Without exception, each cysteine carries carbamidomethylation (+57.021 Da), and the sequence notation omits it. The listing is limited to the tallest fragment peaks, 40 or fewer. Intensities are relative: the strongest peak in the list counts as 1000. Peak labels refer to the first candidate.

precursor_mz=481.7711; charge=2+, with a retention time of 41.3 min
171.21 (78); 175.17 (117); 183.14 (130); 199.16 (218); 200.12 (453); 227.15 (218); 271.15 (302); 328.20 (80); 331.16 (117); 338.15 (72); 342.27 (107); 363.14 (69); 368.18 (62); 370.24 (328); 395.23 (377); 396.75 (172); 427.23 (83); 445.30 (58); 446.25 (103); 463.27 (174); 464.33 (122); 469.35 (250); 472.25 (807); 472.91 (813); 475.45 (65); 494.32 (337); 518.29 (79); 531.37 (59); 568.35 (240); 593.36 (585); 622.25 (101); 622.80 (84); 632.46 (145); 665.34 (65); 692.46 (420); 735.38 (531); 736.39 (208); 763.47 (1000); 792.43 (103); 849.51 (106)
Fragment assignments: y7+ 763.47, parent-H2O++ 472.91, y5+ 593.36, b2+ 200.12, y6+ 692.46, y3+ 395.23, y4+ 494.32, b4+ 370.24, b3+ 271.15, b5+ 469.35, b6+ 568.35, b2-NH3+ 183.14, y1+ 175.17, a4+ 342.27, y8++ 446.25, y2+ 338.15
Candidate sequences:
1. AQAVVVGYR (firm)
Elemental formula: C43H71N13O12
Explained intensity: 60%
Bond coverage: 8 of 8
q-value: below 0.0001
From protein: cGMP-dependent protein kinase (AB1Y20_020340, A0AB34JUU7)
Position in protein: 390-398
Taxon: Prymnesium parvum
Observed mass: 961.528 Da
Stretches of unproven order: none

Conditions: Sample from Prymnesium parvum. Recorded for this sample: strain: 12B1; material: lyophilized cell pellet; extract: tryptic peptides (urea/SDS lysate). Proteins were subjected to digestion with trypsin. Run on Orbitrap Fusion, fragmented with CID. The fragment scans are low resolution (about ±0.5 m/z).